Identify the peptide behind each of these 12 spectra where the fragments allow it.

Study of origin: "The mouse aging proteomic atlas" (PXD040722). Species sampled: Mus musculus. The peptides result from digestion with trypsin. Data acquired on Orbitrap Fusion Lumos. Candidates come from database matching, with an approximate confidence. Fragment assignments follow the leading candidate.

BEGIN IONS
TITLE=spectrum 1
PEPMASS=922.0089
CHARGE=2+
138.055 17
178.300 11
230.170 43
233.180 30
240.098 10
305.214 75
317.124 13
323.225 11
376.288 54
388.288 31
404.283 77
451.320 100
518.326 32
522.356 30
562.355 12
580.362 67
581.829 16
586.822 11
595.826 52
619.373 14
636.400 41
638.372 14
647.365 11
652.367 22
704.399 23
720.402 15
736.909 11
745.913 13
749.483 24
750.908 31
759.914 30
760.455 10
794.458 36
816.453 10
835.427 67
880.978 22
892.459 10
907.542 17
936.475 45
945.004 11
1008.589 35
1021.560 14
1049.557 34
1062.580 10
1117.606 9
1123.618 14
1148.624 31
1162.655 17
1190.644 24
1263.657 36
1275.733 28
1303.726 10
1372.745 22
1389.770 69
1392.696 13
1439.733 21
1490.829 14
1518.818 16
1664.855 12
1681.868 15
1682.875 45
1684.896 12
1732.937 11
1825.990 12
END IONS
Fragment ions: 451.320 (y1), 580.362 (y2), 794.458 (y4), 907.542 (y5), 1008.589 (y6), 1123.618 (y7), 1439.733 (y9), 404.283 (b1), 518.326 (b2), 720.402 (b3), 835.427 (b4), 936.475 (b5), 1049.557 (b6), 1148.624 (b7), 1263.657 (b8), 1392.696 (b9), 562.355 (y2-H2O), 376.288 (a1), 1021.560 (a6), 317.124 (NW[+15.9949] internal), 305.214 (intact tag)
Proposed peptides:
1. [+304.2071]-VNW[+15.9949]DTLVDEK[+304.2071] (high, 90%)
Precursor mass error: +0.7 ppm
Protein match: Periplakin (Ppl, Q9R269)
Residues: 136-145

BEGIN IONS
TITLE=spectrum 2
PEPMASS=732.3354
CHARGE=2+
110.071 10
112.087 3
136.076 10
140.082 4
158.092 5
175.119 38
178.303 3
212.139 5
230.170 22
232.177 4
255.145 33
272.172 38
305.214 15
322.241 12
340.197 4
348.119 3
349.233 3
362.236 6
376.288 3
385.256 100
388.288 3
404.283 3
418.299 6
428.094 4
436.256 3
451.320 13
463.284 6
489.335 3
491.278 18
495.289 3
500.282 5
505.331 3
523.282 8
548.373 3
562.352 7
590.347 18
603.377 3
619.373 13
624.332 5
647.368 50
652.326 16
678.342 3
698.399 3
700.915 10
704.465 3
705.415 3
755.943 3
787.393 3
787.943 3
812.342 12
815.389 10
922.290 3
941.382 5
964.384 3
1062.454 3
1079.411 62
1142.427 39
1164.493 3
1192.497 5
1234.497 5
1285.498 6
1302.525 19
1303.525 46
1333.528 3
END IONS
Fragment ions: 175.119 (y1), 272.172 (y2), 385.256 (y3), 500.282 (y4), 812.342 (y6), 941.382 (y7), 523.282 (b1), 652.326 (b2), 815.389 (b3), 964.384 (b4), 1079.411 (b5), 1192.497 (b6), 158.092 (y1-NH3), 255.145 (y2-NH3), 495.289 (a1), 624.332 (a2), 787.393 (a3), 428.094 (YC[+45.9877]D internal), 112.087 (imm R-NH3), 136.076 (imm Y), 305.214 (intact tag)
Proposed peptides:
1. [+304.2071]-W[+31.9898]EYC[+45.9877]DIPR (low, 40%)

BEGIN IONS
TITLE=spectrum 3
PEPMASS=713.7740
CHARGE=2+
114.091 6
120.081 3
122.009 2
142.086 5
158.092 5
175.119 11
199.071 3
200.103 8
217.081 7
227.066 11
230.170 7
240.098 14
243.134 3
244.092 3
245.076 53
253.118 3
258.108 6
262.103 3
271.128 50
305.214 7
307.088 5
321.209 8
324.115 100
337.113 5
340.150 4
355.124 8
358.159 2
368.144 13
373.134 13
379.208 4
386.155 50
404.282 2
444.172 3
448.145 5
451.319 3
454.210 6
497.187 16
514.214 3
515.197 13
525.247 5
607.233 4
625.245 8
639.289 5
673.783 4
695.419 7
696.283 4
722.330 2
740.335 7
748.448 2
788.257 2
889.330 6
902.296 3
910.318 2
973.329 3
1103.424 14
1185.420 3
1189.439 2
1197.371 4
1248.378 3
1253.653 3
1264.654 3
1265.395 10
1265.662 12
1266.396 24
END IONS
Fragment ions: 175.119 (y1), 324.115 (y2), 788.257 (y6), 902.296 (y7), 973.329 (y8), 454.210 (b1), 525.247 (b2), 639.289 (b3), 740.335 (b4), 889.330 (b5), 1103.424 (b7), 158.092 (y1-NH3), 307.088 (y2-NH3), 722.330 (b4-H2O), 305.214 (intact tag)
Proposed peptides:
1. [+304.2071]-C[+45.9877]ANTC[+45.9877]VDC[+45.9877]R (high, 90%)
Protein match: Four and a half LIM domains protein 1 (Fhl1, P97447)
Residues: 36-44

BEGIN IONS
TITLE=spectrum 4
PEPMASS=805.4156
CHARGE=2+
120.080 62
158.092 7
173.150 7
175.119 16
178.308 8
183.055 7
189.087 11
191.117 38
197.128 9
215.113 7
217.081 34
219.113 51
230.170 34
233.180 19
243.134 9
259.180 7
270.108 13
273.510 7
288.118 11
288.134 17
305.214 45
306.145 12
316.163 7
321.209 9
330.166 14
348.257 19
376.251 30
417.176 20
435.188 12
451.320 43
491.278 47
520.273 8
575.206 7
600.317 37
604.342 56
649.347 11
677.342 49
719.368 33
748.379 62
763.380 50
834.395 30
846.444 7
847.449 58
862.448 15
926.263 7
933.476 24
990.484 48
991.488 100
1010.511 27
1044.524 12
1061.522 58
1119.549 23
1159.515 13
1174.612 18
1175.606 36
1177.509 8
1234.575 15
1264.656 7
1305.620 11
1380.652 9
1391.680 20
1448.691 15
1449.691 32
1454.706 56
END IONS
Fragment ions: 451.320 (y1), 600.317 (y2), 763.380 (y3), 862.448 (y4), 1119.549 (y7), 1234.575 (y8), 376.251 (b1), 491.278 (b2), 677.342 (b4), 748.379 (b5), 847.449 (b6), 1010.511 (b7), 1159.515 (b8), 1044.524 (y6-H2O), 348.257 (a1), 649.347 (a4), 305.214 (intact tag)
Proposed peptides:
1. [+304.2071]-ADGEAVYC[+45.9877]K[+304.2071] (high, 90%)
Protein match: Catalase (Cat, P24270)
Residues: 225-233

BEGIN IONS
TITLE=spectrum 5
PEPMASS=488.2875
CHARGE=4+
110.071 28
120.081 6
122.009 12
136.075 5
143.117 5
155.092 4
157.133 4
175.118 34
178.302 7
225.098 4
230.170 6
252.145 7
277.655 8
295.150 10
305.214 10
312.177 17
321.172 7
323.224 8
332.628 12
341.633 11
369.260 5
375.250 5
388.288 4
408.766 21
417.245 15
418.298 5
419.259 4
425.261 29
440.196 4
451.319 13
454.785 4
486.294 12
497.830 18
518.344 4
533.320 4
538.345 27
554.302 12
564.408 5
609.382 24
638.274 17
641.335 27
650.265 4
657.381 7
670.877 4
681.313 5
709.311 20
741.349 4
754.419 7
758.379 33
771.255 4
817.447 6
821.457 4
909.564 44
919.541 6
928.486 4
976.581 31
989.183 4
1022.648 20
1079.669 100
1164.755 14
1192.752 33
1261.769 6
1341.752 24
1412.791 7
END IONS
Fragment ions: 175.118 (y1), 312.177 (y2), 425.261 (y3), 538.345 (y4), 609.382 (y5), 758.379 (y6), 928.486 (y8), 369.260 (b1^2), 909.564 (b3), 1022.648 (b4), 1079.669 (b5), 1192.752 (b6), 1341.752 (b7), 1412.791 (b8), 295.150 (y2-NH3), 741.349 (y6-NH3), 1164.755 (a6), 110.071 (imm H), 305.214 (intact tag)
Proposed peptides:
1. [+304.2071]-K[+304.2071]DGLGLC[+45.9877]ALIHR (high, 90%)
Protein match: Alpha-actinin-2 (Actn2, Q9JI91)
Residues: 181-192

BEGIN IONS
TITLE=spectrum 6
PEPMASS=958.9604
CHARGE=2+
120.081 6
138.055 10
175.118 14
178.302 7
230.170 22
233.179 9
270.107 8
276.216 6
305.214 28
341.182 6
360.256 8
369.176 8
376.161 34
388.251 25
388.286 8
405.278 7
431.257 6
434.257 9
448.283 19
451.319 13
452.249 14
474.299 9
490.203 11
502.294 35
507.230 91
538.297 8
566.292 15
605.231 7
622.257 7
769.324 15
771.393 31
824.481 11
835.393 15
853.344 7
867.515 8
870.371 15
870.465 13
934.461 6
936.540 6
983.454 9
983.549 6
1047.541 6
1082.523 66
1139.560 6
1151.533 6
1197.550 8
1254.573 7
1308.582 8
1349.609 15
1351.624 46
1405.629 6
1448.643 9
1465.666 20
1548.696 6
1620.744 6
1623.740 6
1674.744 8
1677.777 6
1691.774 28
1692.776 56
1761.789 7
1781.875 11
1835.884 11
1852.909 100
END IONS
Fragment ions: 175.118 (y1), 507.230 (y3), 622.257 (y4), 769.324 (y5), 870.371 (y6), 983.454 (y7), 1082.523 (y8), 1197.550 (y9), 1254.573 (y10), 1351.624 (y11), 1465.666 (y12), 452.249 (b1), 566.292 (b2), 835.393 (b5), 934.461 (b6), 1047.541 (b7), 376.161 (y2-NH3), 490.203 (y3-NH3), 605.231 (y4-NH3), 853.344 (y6-NH3), 1448.643 (y12-NH3), 502.294 (b2-CH4SO), 771.393 (b5-CH4SO), 870.465 (b6-CH4SO), 983.549 (b7-CH4SO), 538.297 (a2), 270.107 (PGD internal), 369.176 (PGDV internal), 120.081 (imm F), 305.214 (intact tag)
Proposed peptides:
1. [+304.2071]-M[+15.9949]NPGDVITFDNW[+31.9898]R (high, 90%)
Precursor mass error: +0.2 ppm
Protein match: Gamma-butyrobetaine dioxygenase (Bbox1, Q924Y0)
Residues: 332-344

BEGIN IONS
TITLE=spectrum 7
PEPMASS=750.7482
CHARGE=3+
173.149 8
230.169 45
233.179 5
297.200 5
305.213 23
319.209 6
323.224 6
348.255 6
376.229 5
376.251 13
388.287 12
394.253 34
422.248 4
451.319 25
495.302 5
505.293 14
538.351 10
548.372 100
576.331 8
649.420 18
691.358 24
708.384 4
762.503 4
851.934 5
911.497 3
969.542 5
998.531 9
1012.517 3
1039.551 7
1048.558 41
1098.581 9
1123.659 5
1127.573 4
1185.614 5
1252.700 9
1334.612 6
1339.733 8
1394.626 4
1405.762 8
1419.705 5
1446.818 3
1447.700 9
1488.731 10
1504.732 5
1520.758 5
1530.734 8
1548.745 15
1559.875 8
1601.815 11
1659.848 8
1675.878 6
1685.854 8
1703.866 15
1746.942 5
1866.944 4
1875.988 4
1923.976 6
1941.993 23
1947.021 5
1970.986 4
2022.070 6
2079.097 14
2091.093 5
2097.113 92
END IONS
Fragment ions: 451.319 (y1), 548.372 (y2), 649.420 (y3), 762.503 (y4), 911.497 (y5), 998.531 (y6), 1127.573 (y7), 1559.875 (y8), 376.251 (b1), 505.293 (b2), 576.331 (b3), 691.358 (b4), 1123.659 (b5), 1252.700 (b6), 1339.733 (b7), 1488.731 (b8), 1601.815 (b9), 851.934 (b10^2), 348.255 (a1), 305.213 (intact tag)
Proposed peptides:
1. [+304.2071]-AEADK[+304.2071]ESC[+45.9877]LTPK[+304.2071] (high, 90%)
Protein match: Albumin (Alb, P07724)
Residues: 194-205

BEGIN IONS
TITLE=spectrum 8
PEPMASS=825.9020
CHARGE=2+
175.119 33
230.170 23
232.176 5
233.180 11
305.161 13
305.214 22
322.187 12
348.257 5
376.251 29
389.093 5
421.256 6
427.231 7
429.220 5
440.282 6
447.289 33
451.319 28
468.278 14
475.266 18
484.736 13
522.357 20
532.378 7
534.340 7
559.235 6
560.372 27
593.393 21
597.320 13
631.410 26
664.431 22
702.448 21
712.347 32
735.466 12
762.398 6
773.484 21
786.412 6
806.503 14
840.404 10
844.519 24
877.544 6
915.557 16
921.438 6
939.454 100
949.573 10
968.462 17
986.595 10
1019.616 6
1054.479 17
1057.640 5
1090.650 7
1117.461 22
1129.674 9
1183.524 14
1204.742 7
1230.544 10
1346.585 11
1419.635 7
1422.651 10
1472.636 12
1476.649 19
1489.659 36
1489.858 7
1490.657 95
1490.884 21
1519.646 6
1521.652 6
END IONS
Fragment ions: 175.119 (y1), 322.187 (y2), 421.256 (y3), 534.340 (y4), 939.454 (y7), 1054.479 (y8), 1183.524 (y9), 468.278 (b1), 597.320 (b2), 712.347 (b3), 840.404 (b4), 968.462 (b5), 1117.461 (b6), 1230.544 (b7), 305.161 (y2-NH3), 440.282 (a1), 305.214 (intact tag)
Proposed peptides:
1. [+304.2071]-YEDQQC[+45.9877]LVFR (high, 90%)
Protein match: Adenosine 5'-monophosphoramidase HINT2 (Hint2, Q9D0S9)
Residues: 70-79

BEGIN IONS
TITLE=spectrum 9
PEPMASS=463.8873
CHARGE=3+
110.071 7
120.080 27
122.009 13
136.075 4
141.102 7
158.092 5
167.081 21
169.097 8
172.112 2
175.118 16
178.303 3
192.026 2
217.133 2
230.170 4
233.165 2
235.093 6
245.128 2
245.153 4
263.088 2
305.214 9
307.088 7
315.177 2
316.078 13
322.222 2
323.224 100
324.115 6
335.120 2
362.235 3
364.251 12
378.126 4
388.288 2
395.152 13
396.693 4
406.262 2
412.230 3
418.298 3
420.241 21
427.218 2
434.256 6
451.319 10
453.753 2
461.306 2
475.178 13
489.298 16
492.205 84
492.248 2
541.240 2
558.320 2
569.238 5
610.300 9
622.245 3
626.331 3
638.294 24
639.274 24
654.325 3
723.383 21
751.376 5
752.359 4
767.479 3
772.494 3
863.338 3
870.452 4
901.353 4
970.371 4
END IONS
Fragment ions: 175.118 (y1), 324.115 (y2), 395.152 (y3), 492.205 (y4), 639.274 (y5), 752.359 (y6), 901.353 (y7), 489.298 (b2), 638.294 (b3), 751.376 (b4), 158.092 (y1-NH3), 307.088 (y2-NH3), 378.126 (y3-NH3), 475.178 (y4-NH3), 622.245 (y5-NH3), 970.371 (y8-H2O), 461.306 (a2), 610.300 (a3), 723.383 (a4), 141.102 (PA-CO internal), 169.097 (PA internal), 217.133 (FP-CO internal), 235.093 (C[+45.9877]L-CO internal), 245.128 (FP internal), 263.088 (C[+45.9877]L internal), 120.080 (imm F), 305.214 (intact tag)
Proposed peptides:
1. [+304.2071]-PSC[+45.9877]LFPAC[+45.9877]R (high, 90%)
Protein match: Carbonic anhydrase 3 (Ca3, P16015)
Residues: 180-188

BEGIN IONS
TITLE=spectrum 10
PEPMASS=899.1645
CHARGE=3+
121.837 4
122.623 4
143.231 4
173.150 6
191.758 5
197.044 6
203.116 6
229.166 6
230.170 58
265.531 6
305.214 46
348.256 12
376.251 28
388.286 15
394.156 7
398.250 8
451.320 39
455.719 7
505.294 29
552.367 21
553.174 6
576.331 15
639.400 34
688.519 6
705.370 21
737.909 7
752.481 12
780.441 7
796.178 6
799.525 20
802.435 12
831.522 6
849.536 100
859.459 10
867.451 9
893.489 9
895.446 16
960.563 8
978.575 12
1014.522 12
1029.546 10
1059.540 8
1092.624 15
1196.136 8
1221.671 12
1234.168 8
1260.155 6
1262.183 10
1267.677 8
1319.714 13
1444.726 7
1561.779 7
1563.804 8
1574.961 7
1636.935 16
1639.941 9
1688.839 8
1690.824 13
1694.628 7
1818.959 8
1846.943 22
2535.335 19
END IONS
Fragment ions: 451.320 (y1), 552.367 (y2), 639.400 (y3), 752.481 (y4), 849.536 (y5), 978.575 (y6), 1092.624 (y7), 1221.671 (y8), 376.251 (b1), 505.294 (b2), 576.331 (b3), 705.370 (b4), 895.446 (b5), 737.909 (b7^2), 802.435 (b8^2), 859.459 (b9^2), 1846.943 (b10), 831.522 (y5-H2O), 960.563 (y6-H2O), 1636.935 (y9-NH3), 348.256 (a1), 867.451 (a5), 1818.959 (a10), 893.489 (precursor-NH3^3), 305.214 (intact tag)
Proposed peptides:
1. [+304.2071]-AEAEW[+3.9949]FK[+304.2071]ENEPLSTK[+304.2071] (high, 90%)
Precursor mass error: +1.1 ppm
Protein match: Titin (Ttn, A2ASS6)
Residues: 14818-14832

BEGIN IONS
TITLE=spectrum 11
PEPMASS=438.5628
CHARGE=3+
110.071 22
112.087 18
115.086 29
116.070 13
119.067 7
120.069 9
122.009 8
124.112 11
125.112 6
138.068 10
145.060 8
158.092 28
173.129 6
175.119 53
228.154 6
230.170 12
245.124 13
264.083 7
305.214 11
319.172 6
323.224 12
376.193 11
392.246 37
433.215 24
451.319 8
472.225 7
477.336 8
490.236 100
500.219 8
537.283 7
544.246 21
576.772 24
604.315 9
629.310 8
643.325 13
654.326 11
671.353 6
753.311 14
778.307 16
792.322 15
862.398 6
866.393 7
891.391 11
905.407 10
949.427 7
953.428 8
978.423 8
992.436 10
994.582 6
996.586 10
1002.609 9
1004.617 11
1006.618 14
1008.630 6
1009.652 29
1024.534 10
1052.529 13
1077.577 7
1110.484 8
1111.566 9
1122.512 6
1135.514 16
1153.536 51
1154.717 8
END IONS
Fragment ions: 175.119 (y1), 319.172 (y3), 376.193 (y4), 433.215 (y5), 490.236 (y6), 392.246 (b1), 654.326 (b3), 1052.529 (b8), 158.092 (y1-NH3), 245.124 (y2-NH3), 472.225 (y6-H2O), 643.325 (y7-NH3), 792.322 (y8-NH3), 905.407 (y9-NH3), 477.336 (a2), 1024.534 (a8), 112.087 (imm R-NH3), 305.214 (intact tag)
Proposed peptides:
1. [+304.2071]-SLC[+45.9877]R[+14.0157]GGGGSR (low, 40%)

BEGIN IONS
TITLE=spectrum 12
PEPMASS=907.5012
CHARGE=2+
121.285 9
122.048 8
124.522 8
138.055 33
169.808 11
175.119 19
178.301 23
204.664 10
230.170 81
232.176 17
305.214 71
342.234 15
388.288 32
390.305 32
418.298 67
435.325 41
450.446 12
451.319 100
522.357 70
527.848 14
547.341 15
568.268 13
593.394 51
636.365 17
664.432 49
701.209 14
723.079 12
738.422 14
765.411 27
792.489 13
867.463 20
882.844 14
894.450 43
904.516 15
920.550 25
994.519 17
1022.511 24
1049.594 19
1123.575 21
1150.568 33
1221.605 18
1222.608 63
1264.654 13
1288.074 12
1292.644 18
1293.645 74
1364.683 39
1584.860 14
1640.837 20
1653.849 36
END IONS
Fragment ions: 451.319 (y1), 522.357 (y2), 593.394 (y3), 664.432 (y4), 792.489 (y5), 920.550 (y6), 1049.594 (y7), 418.298 (b1), 636.365 (b2), 765.411 (b3), 894.450 (b4), 1022.511 (b5), 1150.568 (b6), 1221.605 (b7), 1292.644 (b8), 390.305 (a1), 994.519 (a5), 1264.654 (a8), 305.214 (intact tag)
Proposed peptides:
1. [+304.2071]-LW[+31.9898]EEQQAAAK[+304.2071] (high, 90%)
Precursor mass error: +0.6 ppm
Protein match: Glucosidase 2 subunit beta (Prkcsh, O08795)
Residues: 197-206